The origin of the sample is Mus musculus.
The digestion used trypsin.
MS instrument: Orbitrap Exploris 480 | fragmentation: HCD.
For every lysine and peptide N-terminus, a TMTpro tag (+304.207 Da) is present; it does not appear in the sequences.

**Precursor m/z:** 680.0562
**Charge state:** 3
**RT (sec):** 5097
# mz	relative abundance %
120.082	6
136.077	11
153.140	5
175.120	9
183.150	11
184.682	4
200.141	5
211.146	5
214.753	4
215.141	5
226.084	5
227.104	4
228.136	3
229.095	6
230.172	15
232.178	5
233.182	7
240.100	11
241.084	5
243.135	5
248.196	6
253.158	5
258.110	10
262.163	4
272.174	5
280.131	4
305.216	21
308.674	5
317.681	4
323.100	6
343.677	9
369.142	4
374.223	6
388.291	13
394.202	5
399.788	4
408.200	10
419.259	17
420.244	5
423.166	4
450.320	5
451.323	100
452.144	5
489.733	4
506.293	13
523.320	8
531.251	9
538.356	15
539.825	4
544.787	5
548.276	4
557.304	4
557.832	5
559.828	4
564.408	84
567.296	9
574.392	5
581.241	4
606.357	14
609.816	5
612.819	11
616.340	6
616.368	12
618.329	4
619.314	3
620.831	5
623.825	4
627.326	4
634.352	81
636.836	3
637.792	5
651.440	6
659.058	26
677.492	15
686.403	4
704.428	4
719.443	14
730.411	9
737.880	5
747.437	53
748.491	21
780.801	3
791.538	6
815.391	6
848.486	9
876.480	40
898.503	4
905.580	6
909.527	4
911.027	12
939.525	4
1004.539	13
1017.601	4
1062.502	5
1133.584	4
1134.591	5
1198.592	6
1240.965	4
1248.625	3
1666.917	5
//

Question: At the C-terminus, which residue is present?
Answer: Lysine (K).

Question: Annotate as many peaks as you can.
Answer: 451.323 = y1 +K, 564.408 = y2 +L, 677.492 = y3 +L, 791.538 = y4 +N, 905.580 = y5 +N, 419.259 = b1 +N, 506.293 = b2 +S, 634.352 = b3 +Q, 747.437 = b4 +L, 876.480 = b5 +E, 1004.539 = b6 +Q, 1133.584 = b7 +E, 1017.601 = y6-NH3, 616.340 = b3-H2O, 730.411 = b4-NH3, 606.357 = a3, 719.443 = a4, 848.486 = a5, 200.141 = int NL-CO, 215.141 = int LE-CO, 228.136 = int NL, 229.095 = int NN, 240.100 = int EQ-H2O, 243.135 = int LE, 258.110 = int EQ, 305.216 = whole tag, 1134.591 = b7 isotope

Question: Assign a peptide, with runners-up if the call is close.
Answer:
* NSQLEQENNLLK: 99%

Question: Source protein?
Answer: TSC22 domain family protein 1 (Tsc22d1, P62500), residues 1021 to 1032.

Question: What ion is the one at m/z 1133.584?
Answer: The peak at m/z 1133.584 is assigned to b7, which represents the first 7 residues (NSQLEQE), charge 1+.